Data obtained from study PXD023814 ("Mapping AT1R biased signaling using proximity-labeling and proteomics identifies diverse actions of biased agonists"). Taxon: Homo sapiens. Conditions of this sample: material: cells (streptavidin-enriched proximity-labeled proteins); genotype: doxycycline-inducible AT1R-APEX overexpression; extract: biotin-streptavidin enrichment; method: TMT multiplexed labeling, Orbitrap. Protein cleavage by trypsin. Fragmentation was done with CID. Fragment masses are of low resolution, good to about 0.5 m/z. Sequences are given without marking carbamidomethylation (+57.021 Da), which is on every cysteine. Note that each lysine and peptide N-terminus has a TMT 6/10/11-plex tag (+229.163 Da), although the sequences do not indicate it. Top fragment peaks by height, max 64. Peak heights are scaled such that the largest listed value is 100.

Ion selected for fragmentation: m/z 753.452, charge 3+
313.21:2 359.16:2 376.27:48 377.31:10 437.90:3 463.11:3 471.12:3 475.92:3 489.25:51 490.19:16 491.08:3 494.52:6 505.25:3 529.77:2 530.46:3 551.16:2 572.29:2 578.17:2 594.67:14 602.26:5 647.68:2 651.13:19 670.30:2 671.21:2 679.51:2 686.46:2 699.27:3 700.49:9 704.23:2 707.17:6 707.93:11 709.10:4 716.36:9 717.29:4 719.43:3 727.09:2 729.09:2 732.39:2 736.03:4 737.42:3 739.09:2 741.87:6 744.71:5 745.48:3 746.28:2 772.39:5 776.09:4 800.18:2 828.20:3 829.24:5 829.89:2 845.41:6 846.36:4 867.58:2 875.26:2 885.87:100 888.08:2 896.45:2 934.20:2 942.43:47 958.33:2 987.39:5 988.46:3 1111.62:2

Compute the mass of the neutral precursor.
2257.334 Da, obtained as 3 × (m/z − 1.00728).

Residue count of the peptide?
Peptide length = 17 residues.

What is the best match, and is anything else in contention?
VSTSQAAIAELLENIIK, 99%

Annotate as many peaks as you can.
376.27 y1; 489.25 y2; 602.26 y3; 716.36 y4; 845.41 y5; 732.39 b5; 987.39 b8; 594.67 b10²⁺; 651.13 b11²⁺; 885.87 b15²⁺; 942.43 b16²⁺; 377.31 y1 isotope; 490.19 y2 isotope; 717.29 y4 isotope; 988.46 b8 isotope